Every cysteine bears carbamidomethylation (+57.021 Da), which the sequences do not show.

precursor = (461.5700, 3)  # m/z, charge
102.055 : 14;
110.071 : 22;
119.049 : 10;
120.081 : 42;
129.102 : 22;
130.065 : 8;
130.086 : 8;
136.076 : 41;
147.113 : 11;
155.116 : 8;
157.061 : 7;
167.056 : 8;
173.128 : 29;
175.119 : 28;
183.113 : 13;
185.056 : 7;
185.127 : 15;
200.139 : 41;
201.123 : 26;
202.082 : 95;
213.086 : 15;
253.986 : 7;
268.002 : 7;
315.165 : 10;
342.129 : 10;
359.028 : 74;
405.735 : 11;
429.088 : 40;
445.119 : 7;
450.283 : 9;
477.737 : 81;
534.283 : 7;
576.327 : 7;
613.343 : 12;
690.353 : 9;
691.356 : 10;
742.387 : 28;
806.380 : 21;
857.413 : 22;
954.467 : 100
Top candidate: ISN[+0.9840]IPDEYFKR
How sure: 0.90
Also possible: ISNIPDEYFKR at M+1 - 0.10
Modifications: deamidation on N3
Error: +0.3 ppm
Matched intensity: 50%
Backbone bonds with an ion: 8 of 10
Protein match: Lumican (LUM, P51884)
Location: 217-227
Taxon: Homo sapiens
Peak annotations for the first candidate:
m/z 102.055: immonium E
m/z 120.081: immonium F
m/z 136.076: immonium Y
m/z 173.128: a2
m/z 175.119: y1
m/z 183.113: b2-H2O
m/z 201.123: b2
m/z 213.086: int. PD
m/z 342.129: int. PDE
m/z 450.283: y3
m/z 477.737: y7^2
m/z 534.283: y8^2
m/z 613.343: y4
m/z 742.387: y5
m/z 857.413: y6
m/z 954.467: y7

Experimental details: This sample is of Homo sapiens origin. Recorded for this sample: material: prostate tissue, formalin-fixed paraffin-embedded; method: Super-SILAC spike-in standard, SAX fractionation, Q Exactive; extract: whole cell protein extract, FASP digest. Peptides were generated by digestion with trypsin. Method used for fragmentation: HCD.